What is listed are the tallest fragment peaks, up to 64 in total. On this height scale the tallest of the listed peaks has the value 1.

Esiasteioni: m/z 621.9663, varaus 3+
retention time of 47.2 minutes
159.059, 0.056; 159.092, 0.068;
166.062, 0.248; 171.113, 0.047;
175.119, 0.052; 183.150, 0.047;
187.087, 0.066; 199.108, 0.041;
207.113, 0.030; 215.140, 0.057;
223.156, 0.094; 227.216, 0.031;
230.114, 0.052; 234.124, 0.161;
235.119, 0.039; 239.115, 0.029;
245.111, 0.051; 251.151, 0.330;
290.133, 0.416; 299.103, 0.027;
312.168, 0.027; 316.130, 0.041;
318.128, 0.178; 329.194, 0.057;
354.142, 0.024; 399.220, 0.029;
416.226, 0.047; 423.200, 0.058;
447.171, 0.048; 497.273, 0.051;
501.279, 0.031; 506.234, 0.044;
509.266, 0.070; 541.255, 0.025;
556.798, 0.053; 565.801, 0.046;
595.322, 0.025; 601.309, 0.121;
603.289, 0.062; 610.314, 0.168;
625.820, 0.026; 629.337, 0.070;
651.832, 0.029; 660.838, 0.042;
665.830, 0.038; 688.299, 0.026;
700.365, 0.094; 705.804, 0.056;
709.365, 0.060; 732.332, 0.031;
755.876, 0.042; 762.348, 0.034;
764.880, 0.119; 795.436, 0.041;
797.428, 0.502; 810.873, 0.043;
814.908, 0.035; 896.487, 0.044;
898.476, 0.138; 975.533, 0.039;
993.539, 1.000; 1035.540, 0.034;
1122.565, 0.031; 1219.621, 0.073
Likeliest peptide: MWEPTPSHTPAGAATPGR, 99%
Modifications: none
Mass error: +2.0 ppm
Share of listed intensity explained: 45%
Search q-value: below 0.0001
Protein: Splicing factor 3B subunit 1 (sf3b1, F1QQZ1)
Position in protein: 265-282
Organism: Danio rerio
Stretches of unproven order: M1-W2, P10-A11, G12-A13, A14-T15, P16-G17
What each peak is:
175.119	y1
329.194	y3
501.279	y5
629.337	y7
797.428	y9
399.220	y9++
898.476	y10
1035.540	y11
1122.565	y12
1219.621	y13
610.314	y13++
660.838	y14++
709.365	y15++
318.128	b2
447.171	b3
312.168	y3-NH3
207.113	y4-NH3++
509.266	y11-H2O++
601.309	y13-H2O++
651.832	y14-H2O++
764.880	y16-H2O++
290.133	a2
171.113	PT-CO internal
199.108	PT internal
239.115	HT internal
316.130	WE internal
423.200	TPSH internal
159.092	imm W
Apparently also in the isolation window: IHPTSIISGYR (2+), giving b2 251.151, y5 595.322, y7 795.436, y8 896.487, y9 993.539

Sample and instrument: The origin of the sample is Danio rerio. Digestion was done with trypsin. Fragmentation type: HCD.